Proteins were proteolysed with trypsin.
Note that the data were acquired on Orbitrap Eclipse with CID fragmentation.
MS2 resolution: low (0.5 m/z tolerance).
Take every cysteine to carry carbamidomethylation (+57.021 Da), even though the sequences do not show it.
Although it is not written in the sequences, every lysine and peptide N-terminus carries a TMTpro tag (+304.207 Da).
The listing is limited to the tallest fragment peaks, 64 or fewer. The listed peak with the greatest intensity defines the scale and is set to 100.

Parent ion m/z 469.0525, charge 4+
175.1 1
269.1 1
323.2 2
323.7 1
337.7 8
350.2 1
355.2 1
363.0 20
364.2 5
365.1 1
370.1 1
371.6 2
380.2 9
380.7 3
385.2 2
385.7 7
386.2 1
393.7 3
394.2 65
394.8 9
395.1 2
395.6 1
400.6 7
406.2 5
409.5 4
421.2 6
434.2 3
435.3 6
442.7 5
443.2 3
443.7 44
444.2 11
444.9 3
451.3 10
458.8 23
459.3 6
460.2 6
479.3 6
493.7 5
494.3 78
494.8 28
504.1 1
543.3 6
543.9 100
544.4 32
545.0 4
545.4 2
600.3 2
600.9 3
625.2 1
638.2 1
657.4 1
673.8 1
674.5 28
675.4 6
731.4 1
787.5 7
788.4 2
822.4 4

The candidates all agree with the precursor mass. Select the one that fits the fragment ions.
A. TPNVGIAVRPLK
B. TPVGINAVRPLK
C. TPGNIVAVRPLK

Result: C, TPGNIVAVRPLK. Matching the b and y ions to the spectrum gives 6 for A, 5 for B and 12 for C.

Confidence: 0.99
Peak identities: {"543.9": "y7++", "494.3": "y6++", "394.2": "b5++", "443.7": "b6++", "674.5": "b4+", "458.8": "y5++", "363.0": "y7+++", "451.3": "y1+", "787.5": "b5+", "675.4": "b4+ M+1", "479.3": "b7++", "406.2": "b1+", "788.4": "b5+ M+1"}